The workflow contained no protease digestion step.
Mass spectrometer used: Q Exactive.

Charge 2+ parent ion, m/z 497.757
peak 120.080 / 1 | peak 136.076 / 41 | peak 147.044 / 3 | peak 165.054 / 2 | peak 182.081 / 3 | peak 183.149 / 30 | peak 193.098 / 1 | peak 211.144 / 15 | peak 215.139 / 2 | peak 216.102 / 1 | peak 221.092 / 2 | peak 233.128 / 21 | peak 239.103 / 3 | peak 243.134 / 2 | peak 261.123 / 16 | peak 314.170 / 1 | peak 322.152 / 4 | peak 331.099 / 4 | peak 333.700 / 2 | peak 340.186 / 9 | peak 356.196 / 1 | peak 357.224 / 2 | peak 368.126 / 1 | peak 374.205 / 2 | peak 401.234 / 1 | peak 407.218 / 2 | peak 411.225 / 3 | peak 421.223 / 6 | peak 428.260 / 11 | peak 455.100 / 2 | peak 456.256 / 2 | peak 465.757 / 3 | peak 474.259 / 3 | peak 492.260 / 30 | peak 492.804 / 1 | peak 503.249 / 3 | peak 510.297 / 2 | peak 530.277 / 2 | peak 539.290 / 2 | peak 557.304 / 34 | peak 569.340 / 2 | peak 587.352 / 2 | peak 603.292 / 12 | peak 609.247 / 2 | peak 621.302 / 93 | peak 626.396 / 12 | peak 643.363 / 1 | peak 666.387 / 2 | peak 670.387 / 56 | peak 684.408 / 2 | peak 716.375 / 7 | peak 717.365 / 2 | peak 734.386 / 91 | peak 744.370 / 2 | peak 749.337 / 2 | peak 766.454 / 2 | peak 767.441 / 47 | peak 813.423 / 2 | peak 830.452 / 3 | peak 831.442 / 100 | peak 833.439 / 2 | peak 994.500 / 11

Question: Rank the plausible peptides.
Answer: YPLEAVRM[Oxidation] 99%

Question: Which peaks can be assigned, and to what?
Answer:
imm. Y: 136.076
internal PL-CO: 183.149
internal PL: 211.144
internal LE-CO: 215.139
a2: 233.128
internal LE: 243.134
b2: 261.123
internal LEA: 314.170
y2: 322.152
internal PLE: 340.186
b3-H2O: 356.196
y3-CH4SO: 357.224
b3: 374.205
y7-H2O²⁺: 407.218
internal PLEA: 411.225
y3: 421.223
y4-CH4SO: 428.260
internal EAVR: 456.256
precursor-CH4SO²⁺: 465.757
y4: 492.260
b4: 503.249
y5-CH4SO: 557.304
y5-H2O: 603.292
y5: 621.302
y6-CH4SO: 670.387
y6-H2O: 716.375
y6-NH3: 717.365
y6: 734.386
y7-CH4SO: 767.441
y7-H2O: 813.423
y7: 831.442
precursor: 994.500

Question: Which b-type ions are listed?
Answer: b2, b3 and b4.

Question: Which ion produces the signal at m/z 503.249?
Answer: The ion at m/z 503.249 is b4, corresponding to the first 4 residues (YPLE), charge 1+.